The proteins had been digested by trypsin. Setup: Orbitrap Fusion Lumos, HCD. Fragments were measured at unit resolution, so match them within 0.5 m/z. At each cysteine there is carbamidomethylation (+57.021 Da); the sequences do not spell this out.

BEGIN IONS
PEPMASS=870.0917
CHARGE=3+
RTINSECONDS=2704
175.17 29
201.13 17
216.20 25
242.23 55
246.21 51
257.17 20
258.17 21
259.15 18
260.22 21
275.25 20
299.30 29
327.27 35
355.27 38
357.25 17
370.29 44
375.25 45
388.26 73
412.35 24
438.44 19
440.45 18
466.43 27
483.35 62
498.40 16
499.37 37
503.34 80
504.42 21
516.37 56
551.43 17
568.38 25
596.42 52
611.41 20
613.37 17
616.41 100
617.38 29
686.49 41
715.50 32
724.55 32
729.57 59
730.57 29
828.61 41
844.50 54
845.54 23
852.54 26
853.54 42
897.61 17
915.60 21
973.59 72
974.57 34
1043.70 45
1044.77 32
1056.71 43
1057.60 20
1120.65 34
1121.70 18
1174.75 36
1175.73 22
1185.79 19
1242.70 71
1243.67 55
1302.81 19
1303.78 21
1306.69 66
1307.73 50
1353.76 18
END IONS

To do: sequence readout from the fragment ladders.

The precursor has m/z 870.0917 and charge 3+, which gives a neutral mass of 2607.253 Da.

The y ladder begins at 19.018 (water plus a proton) and is read from the C-terminus:
y1 175.17: +156.15 = R
y2 246.21: +71.04 = A
y3 375.25: +129.04 = E
y4 503.34: +128.09 = K/Q
y5 616.41: +113.07 = L/I
y6 729.57: +113.16 = L/I
y7 844.50: +114.93 = D
y8 973.59: +129.09 = E
y9 1120.65: +147.06 = a mass that would fit F, or M(+15.99)
y ion 1306.69: +186.04 = a gap, perhaps W, or A + D, or E + G, or S + V
From the end of the y ladder to the whole peptide (MH+): 1301.57 = unidentified residues

From the N-terminus, the b series, with one proton (1.007) as its origin:
b2 257.17: +256.16 = a mass that would fit K/Q + K/Q
b3 370.29: +113.12 = L/I
b4 499.37: +129.08 = E
b6 715.50: +216.13 = a gap, perhaps D + T, or E + S
b7 828.61: +113.11 = L/I
b8 915.60: +86.99 = S
b9 1043.70: +128.10 = K/Q
b10 1174.75: +131.05 = M
b11 1302.81: +128.06 = K/Q

These steps get as far as <gap 256.16>LE<gap 216.13>LS(K/Q)M(K/Q)<gap 186.04><gap 147.06>EDLL(K/Q)EAR, leaving the gaps open. Mass does not tell L from I, so L stands for either.

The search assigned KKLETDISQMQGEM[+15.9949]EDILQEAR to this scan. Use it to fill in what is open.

KK weighs 256.190, for the gap of 256.16.
TD weighs 216.075, for the gap of 216.13.
GE weighs 186.064, for the gap of 186.04.
M[+15.9949] weighs 147.035, for the gap of 147.06.
The whole peptide comes to 2607.252 Da, against 2607.253 measured.

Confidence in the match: 0.98
Identified fragments:
- y1+, 175.17
- y2+, 246.21
- y3+, 375.25
- y4+, 503.34
- y5+, 616.41
- y6+, 729.57
- y7+, 844.50
- y8+, 973.59
- y9+, 1120.65
- y11+, 1306.69
- b2+, 257.17
- b3+, 370.29
- b4+, 499.37
- b6+, 715.50
- b7+, 828.61
- b8+, 915.60
- b9+, 1043.70
- b10+, 1174.75
- b11+, 1302.81
- y3-H2O+, 357.25
- b8-H2O+, 897.61
- y4+ M+1, 504.42
- y5+ M+1, 617.38
- y6+ M+1, 730.57
- y7+ M+1, 845.54
- y8+ M+1, 974.57
- b9+ M+1, 1044.77
- y9+ M+1, 1121.70
- b10+ M+1, 1175.73
- y11+ M+1, 1307.73